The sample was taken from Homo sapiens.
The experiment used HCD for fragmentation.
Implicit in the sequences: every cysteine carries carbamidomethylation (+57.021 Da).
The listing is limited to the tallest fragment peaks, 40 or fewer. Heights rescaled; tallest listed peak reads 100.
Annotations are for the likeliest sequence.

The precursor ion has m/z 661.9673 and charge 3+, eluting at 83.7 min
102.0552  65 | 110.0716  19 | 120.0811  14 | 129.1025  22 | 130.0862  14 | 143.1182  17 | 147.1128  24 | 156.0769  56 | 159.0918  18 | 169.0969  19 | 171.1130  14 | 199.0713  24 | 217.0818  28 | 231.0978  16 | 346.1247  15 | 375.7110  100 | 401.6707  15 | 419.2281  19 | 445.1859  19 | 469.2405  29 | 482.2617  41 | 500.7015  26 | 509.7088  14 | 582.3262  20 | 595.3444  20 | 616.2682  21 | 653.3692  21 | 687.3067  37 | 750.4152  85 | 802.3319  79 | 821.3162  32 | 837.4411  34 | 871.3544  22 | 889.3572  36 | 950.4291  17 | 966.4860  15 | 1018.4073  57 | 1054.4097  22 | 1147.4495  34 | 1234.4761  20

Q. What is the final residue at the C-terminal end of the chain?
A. H (histidine).

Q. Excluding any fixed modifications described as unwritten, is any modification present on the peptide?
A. No.

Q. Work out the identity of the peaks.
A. 156.0769 [y1 +H], 469.2405 [y4 +EAI], 582.3262 [y5 +I], 750.4152 [y7 +PA], 375.7110 [y7^2], 837.4411 [y8 +S], 419.2281 [y8^2], 966.4860 [y9 +E], 616.2682 [b6], 687.3067 [b7 +A], 802.3319 [b8 +D], 401.6707 [b8^2], 889.3572 [b9 +S], 445.1859 [b9^2], 1018.4073 [b10 +E], 509.7088 [b10^2], 1147.4495 [b11 +E], 1234.4761 [b12 +S], 871.3544 [b9-18], 500.7015 [b10-18^2], 217.0818 [a2], 169.0969 [internal-PA], 346.1247 [internal-SEE], 482.2617 [internal-PAIEA], 595.3444 [internal-PAIEAI], 102.0552 [imm(E)], 110.0716 [imm(H)]

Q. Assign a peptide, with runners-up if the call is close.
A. DERGSAADSEESPAIEAIH
Estimated probability: 99%
Other possibilities: none found

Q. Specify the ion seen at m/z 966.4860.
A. That peak, m/z 966.4860, is y9: the last 9 residues (ESPAIEAIH), charge 1+.

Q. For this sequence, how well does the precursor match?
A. The calculated m/z is 661.9679, so the error is -0.8 ppm.